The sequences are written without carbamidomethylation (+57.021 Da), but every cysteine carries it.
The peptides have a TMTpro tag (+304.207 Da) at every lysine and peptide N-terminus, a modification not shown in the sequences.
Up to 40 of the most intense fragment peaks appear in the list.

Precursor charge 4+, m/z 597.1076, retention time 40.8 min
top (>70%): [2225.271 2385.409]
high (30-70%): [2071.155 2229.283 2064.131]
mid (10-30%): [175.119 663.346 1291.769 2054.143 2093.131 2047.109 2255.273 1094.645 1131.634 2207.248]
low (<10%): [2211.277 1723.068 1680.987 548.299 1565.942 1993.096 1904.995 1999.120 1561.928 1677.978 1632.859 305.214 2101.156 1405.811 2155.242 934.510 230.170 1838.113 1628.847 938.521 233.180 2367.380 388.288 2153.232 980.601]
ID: QDKNPVKPLYDR, 90%
Molecular formula: C89[13C]21H180N22[15N]6O29; Theoretical neutral mass: 2384.3998 Da; Precursor error: +0.6 ppm; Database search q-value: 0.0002; From protein: Family with sequence similarity 13, member C (Fam13c, A0ABK0LGU6); Protein positions: 551-562; Taxon: Rattus norvegicus
Matched peaks:
m/z 175.12: y1
m/z 305.21: cleaved tag
m/z 548.30: b2
m/z 663.35: y5
m/z 980.60: b3
m/z 1094.65: b4
m/z 1291.77: y8
m/z 1405.81: y9
m/z 1723.07: b7
m/z 1838.11: y10
m/z 2211.28: b11
m/z 2385.41: prec

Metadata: The material is from Rattus norvegicus. Sample conditions: material: hippocampus; time: aged (70 weeks old at start); tmt mix: ethanol gavage and water gavage rats; fraction: 11. Cleavage enzyme: trypsin. The spectra were recorded on Q Exactive HF.